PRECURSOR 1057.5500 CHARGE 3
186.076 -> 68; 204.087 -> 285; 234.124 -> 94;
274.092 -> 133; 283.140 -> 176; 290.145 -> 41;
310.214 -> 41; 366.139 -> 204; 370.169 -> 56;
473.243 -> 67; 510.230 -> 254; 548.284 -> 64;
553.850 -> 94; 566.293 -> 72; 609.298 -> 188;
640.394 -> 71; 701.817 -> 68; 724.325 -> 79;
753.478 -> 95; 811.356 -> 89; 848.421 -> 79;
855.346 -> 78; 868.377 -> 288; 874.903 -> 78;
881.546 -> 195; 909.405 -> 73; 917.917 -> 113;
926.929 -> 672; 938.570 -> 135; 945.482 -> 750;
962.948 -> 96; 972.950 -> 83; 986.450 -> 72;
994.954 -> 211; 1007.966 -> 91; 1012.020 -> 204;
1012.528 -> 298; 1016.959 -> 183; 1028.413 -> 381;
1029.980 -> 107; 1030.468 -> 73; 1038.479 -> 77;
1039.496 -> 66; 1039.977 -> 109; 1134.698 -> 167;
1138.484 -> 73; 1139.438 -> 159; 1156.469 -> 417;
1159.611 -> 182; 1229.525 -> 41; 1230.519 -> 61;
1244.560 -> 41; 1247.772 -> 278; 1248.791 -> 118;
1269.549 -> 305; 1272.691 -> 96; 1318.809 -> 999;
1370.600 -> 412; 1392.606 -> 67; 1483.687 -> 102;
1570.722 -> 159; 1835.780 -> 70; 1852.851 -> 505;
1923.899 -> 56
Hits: unidentified
Neutral mass: 3169.628 Da

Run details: This one is from Homo sapiens. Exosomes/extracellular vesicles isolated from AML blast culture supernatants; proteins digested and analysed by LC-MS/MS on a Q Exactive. Experimental condition: material: exosomes (extracellular vesicles) from AML blasts; clinical group: acute myeloid leukemia; method: LC-MS/MS, Q Exactive. Peptides were generated by digestion with trypsin. Fragmentation method: HCD.